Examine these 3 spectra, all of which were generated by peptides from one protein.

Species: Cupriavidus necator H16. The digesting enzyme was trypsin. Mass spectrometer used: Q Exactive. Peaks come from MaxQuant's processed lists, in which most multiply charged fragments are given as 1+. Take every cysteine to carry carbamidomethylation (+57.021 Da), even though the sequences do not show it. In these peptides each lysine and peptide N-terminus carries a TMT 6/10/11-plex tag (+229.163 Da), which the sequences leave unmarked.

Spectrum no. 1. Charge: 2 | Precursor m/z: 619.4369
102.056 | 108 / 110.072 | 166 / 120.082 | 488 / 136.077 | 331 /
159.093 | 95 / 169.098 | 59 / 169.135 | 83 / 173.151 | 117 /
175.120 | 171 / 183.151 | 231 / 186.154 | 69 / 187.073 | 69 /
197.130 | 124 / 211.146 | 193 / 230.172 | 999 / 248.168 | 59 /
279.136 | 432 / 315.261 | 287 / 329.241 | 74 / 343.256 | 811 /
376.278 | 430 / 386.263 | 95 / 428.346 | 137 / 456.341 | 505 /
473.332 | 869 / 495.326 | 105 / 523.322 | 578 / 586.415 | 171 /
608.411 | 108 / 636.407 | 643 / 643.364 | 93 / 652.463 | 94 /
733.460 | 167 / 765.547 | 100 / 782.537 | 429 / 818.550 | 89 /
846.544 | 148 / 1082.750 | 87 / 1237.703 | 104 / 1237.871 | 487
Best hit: LIPVLPK
Est. probability: 98%
Marked peaks: 230.17 whole tag; 315.26 a1; 343.26 b1; 376.28 y1; 428.35 a2; 456.34 b2; 473.33 y2; 586.42 y3; 652.46 b4; 765.55 b5; 782.54 y5; 1237.87 precursor

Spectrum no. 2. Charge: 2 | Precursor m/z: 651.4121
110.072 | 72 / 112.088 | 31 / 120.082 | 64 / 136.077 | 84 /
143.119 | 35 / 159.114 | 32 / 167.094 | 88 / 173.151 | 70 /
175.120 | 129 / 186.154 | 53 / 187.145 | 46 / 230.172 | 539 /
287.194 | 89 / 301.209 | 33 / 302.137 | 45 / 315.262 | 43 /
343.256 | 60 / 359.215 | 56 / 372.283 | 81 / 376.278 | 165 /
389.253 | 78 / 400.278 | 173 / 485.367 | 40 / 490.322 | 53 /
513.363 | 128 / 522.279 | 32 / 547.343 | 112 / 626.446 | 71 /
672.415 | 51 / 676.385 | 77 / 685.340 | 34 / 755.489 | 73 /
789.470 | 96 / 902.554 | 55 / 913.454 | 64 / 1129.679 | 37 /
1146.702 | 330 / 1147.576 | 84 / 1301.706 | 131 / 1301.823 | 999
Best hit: GLILEGNK
Est. probability: 99%
Marked peaks: 230.17 whole tag; 287.19 b1; 372.28 a2; 376.28 y1; 400.28 b2; 485.37 a3; 490.32 y2; 513.36 b3; 547.34 y3; 626.45 b4; 676.39 y4; 755.49 b5; 789.47 y5; 902.55 y6; 1301.82 precursor

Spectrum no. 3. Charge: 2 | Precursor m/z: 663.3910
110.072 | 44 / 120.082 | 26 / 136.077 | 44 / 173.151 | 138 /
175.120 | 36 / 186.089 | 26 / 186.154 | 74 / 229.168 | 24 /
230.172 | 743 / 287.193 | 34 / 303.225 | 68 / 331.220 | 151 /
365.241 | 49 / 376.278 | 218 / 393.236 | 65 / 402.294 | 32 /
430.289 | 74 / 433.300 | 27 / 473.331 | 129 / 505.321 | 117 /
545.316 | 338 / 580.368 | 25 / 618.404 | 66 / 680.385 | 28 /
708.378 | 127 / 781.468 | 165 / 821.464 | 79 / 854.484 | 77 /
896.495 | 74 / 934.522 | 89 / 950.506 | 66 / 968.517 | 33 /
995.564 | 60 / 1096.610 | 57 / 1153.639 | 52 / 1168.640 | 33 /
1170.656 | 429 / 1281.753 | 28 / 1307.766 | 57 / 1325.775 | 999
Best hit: TVDYIEK
Est. probability: 99%
Marked peaks: 136.08 Imm-Y; 230.17 whole tag; 303.23 a1; 331.22 b1; 376.28 y1; 402.29 a2; 430.29 b2; 505.32 y2; 545.32 b3; 618.40 y3; 680.39 a4; 708.38 b4; 781.47 y4; 821.46 b5; 896.50 y5; 950.51 b6; 995.56 y6; 1325.78 precursor

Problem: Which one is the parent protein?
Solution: Polyribonucleotide nucleotidyltransferase (pnp, Q0KCT4).

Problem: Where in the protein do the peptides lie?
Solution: TVDYIEK (62-68), LIPVLPK (413-419), GLILEGNK (469-476).

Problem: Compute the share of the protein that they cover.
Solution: Residue count: 22 covered of 723 total (3%).